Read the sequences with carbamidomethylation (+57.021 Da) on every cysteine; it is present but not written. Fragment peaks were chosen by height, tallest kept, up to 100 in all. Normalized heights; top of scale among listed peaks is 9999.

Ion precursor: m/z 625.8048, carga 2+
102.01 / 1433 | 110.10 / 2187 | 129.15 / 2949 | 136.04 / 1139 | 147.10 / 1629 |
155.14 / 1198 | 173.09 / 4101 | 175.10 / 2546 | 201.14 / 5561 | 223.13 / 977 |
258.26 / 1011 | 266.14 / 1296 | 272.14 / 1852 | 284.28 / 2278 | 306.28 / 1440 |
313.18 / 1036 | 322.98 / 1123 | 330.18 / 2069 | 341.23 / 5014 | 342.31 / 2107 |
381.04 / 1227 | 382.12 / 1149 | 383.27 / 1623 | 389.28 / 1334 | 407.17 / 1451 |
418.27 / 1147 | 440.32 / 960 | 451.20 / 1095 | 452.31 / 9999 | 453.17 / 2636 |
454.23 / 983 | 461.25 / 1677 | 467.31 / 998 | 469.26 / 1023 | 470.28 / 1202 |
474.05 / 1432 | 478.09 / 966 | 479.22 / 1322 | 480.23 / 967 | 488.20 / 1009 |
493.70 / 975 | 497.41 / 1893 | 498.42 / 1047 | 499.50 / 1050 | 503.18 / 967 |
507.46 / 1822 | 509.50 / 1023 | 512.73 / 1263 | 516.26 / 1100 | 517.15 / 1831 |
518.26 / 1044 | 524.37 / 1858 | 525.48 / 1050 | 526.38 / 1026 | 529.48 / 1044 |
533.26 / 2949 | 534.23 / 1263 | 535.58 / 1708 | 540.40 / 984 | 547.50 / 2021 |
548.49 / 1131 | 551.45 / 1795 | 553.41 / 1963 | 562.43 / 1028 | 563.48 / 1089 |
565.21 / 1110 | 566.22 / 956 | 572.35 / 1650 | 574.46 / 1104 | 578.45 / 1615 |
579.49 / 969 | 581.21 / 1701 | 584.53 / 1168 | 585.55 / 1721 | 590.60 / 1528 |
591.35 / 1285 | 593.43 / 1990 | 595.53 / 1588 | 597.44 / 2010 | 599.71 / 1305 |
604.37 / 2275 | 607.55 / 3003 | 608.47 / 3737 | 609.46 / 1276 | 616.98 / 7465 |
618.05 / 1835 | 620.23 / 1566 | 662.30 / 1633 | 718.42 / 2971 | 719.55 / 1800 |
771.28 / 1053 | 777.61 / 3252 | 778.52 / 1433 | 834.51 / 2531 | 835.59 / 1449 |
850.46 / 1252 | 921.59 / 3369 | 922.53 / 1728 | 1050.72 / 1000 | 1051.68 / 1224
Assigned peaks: y4 (452.31); prec-H2O(2+) (616.98); b2 (201.14); a2 (173.09); y9 (921.59); y7 (777.61); y1-H2O (129.15); y4 M+1 (453.17); y8 (834.51); y2 (284.28); imm(H) (110.10); b3 (330.18); y5 (551.45); y9 M+1 (922.53); y1 (147.10); y8 M+1 (835.59); y7 M+1 (778.52); y7(2+) or a4 (389.28); y10 (1050.72)
Top hit: AEESGPEVPAHK
Est. probability: 99%
PTMs: none
Calculated monoisotopic mass: 1249.5939 Da
Error: +0.9 ppm
Intensity explained: 33%
Cleavages seen: 8 of 11
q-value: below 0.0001
Protein's organism: Toxoplasma gondii

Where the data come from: The sample was taken from Toxoplasma gondii. enzyme=trypsin. The spectra were recorded on Orbitrap Eclipse. The fragment scans are low resolution (about ±0.5 m/z).